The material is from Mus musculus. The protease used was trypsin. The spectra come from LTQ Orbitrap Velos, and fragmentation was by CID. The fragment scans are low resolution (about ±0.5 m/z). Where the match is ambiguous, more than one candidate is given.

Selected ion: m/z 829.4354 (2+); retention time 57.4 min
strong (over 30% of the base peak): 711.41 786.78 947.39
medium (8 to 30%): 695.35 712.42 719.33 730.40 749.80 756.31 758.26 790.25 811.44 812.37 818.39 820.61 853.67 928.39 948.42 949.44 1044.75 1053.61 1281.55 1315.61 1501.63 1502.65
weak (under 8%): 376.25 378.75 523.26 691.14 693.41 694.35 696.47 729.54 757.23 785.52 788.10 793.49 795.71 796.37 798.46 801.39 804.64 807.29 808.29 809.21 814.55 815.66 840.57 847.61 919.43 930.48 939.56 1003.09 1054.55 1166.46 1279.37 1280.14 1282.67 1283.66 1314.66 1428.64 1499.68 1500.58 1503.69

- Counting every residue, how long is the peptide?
  Its length is 12 residues.

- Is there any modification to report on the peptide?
  Yes, it bears a TMT 6/10/11-plex tag on the N-terminus and N-ethylmaleimide on C2.

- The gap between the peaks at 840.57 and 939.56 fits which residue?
  Measured gap 98.99 versus residue mass 99.07: a match to valine (V).

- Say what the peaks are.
  693.41 y7-H2O; 694.35 y7-NH3; 711.41 y7; 712.42 y7 isotope; 719.33 b3; 801.39 b4-NH3; 818.39 b4; 820.61 precursor-H2O++; 840.57 y8; 919.43 a5; 930.48 b5-NH3; 939.56 y9; 947.39 b5; 948.42 b5 isotope; 1053.61 y10; 1054.55 y10 isotope; 1281.55 y11; 1282.67 y11 isotope; 1283.66 b9

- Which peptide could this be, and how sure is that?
  [TMT6plex]-FC[Nethylmaleimide]NVEPPAASLR (very strong)

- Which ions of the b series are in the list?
  b3, b4, b5 and b9.

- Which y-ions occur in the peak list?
  y7, y8, y9, y10 and y11.

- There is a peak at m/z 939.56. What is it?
  That peak, m/z 939.56, is y9: the last 9 residues (VEPPAASLR), charge 1+.